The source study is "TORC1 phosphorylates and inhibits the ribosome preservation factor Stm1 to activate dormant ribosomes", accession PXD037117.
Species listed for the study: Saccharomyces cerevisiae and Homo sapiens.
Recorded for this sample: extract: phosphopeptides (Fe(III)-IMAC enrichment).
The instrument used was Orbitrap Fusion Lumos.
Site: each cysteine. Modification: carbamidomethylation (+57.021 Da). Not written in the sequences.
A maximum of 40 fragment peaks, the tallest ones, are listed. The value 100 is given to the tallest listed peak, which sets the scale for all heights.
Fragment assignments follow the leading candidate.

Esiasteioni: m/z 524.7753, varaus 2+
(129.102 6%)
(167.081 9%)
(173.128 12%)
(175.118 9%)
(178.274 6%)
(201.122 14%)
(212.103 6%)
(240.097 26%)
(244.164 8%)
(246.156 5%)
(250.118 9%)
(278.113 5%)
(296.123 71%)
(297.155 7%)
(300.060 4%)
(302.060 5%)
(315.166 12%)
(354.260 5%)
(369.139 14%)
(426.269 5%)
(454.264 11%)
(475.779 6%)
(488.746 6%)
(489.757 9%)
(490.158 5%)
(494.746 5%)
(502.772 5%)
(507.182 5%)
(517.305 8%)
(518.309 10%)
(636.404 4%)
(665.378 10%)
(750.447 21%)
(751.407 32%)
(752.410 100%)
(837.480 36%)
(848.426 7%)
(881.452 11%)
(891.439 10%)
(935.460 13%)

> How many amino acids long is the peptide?
Number of residues: 9.

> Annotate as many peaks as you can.
y1-H2O+: 129.102
a2+: 173.128
b2+: 201.122
y2+: 244.164
b3-H2O+: 297.155
b3+: 315.166
y4-H3PO4+: 426.269
parent-H3PO4++: 475.779
y6-H3PO4+: 636.404
y7-H3PO4+: 750.447
y8-H3PO4+: 837.480
y7+: 848.426
y8+: 935.460

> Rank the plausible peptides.
ISNLPS(ph)LPK [secure]